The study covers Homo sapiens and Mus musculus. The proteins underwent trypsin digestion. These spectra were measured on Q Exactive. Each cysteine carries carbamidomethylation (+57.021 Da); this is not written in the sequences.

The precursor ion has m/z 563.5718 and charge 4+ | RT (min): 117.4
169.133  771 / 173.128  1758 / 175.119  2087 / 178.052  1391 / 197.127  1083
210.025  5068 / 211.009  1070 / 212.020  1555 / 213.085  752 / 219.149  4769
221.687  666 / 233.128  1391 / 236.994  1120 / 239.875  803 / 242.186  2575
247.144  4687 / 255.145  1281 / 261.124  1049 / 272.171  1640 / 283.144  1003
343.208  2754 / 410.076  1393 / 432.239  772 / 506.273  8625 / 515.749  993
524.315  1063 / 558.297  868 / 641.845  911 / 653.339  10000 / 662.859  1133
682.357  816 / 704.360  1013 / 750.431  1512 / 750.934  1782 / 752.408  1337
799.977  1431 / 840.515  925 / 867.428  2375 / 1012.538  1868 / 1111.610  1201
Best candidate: FVIKPIDKKAPDFVFYAPR (0.90)
Mods: none; Molecular formula: C111H167N25O25; Calculated mass: 2250.2565 Da; Error: +0.7 ppm; Share of listed intensity explained: 55%; Backbone bonds with an ion: 7 of 18; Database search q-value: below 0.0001; Neutral mass: 2250.258 Da; Residues the ladder does not order: F1-V2, I3-F13
Matched peaks: 175.119 y1, 213.085 int. PD, 219.149 a2, 242.186 int. IK, 247.144 b2, 255.145 y2-NH3, 272.171 y2, 343.208 y3, 506.273 y4, 653.339 y5, 750.431 b13^2, 750.934 b13^2 13C, 752.408 y6